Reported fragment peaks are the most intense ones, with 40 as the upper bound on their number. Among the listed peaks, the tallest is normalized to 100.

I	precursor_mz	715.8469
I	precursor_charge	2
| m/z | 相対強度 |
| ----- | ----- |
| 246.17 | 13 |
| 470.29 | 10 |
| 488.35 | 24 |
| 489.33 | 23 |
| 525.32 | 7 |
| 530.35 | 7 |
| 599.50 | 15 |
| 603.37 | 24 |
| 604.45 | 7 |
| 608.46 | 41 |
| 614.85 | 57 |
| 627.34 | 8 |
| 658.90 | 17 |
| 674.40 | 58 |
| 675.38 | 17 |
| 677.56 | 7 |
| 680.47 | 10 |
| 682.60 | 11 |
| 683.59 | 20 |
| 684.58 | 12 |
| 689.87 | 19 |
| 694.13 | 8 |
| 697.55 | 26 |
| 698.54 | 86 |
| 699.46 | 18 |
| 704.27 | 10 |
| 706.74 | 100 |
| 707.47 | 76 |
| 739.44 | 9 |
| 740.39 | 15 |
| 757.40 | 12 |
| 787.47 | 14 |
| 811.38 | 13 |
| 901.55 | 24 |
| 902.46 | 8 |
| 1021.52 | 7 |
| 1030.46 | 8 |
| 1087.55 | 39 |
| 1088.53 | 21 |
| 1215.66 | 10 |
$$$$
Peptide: NTQGENIADNGGLK (firm)
Elemental formula: C57H95N19O24; Theoretical neutral mass: 1429.6797 Da; Error: -0.3 ppm; Matched intensity: 55%; Precursor neutral mass: 1429.679 Da
Marked peaks: 488.35 y5+ | 603.37 y6+ | 674.40 y7+ | 787.47 y8+ | 901.55 y9+ | 1030.46 y10+ | 1087.55 y11+ | 1215.66 y12+ | 608.46 y12++ | 658.90 y13++ | 530.35 b5+ | 757.40 b7+ | 470.29 y5-H2O+ | 599.50 y12-H2O++ | 627.34 b6-NH3+ | 739.44 b7-H2O+ | 740.39 b7-NH3+ | 811.38 b8-NH3+ | 706.74 precursor-H2O++ | 604.45 y6+ isotope | 675.38 y7+ isotope | 902.46 y9+ isotope | 1088.53 y11+ isotope

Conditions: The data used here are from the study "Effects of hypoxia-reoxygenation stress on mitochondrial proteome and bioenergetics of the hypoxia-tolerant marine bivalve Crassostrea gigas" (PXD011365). Taxon: Magallana gigas. The sample: material: gill mitochondria; extract: phosphoprotein-enriched mitochondrial proteins. Enzyme: trypsin. Fragment tolerance: 0.5 m/z.